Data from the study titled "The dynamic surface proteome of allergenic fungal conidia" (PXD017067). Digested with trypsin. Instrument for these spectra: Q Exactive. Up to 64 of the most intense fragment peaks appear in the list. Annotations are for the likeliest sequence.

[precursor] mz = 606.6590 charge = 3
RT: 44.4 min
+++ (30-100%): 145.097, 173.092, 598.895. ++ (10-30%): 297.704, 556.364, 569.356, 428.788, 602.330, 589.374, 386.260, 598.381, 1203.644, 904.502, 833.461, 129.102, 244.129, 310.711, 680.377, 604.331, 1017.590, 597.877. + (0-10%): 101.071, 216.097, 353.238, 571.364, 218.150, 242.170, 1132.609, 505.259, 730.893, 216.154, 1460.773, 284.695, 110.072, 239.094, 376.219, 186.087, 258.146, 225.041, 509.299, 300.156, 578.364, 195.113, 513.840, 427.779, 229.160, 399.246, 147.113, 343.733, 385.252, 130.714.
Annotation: y1 +K 147.11; y2 +A 218.15; y3++ +A 145.10; y4 +S 376.22; y5 +E 505.26; y6 +V 604.33; y8 +TK 833.46; y9 +A 904.50; y10 +L 1017.59; y10++ 509.30; y11 +D 1132.61; y12 +A 1203.64; y12++ 602.33; y14++ +GV 680.38; y15 +T 1460.77; y15++ 730.89; b2 +TA 173.09; b3 +A 244.13; y1-H2O 129.10; int(AN) 186.09; int(NT) 216.10; int(TGV) 258.15; int(ADL) 300.16
Sequences that fit:
#1 TAANTGVADLATKVESAAK (prob. 0.99)
PTMs: none
Chemical formula: C76H132N22O29
Mass error: +1.2 ppm
Explained intensity: 53%
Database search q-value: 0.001
Residues the ladder does not order: T1-A2, G6-V7, T12-K13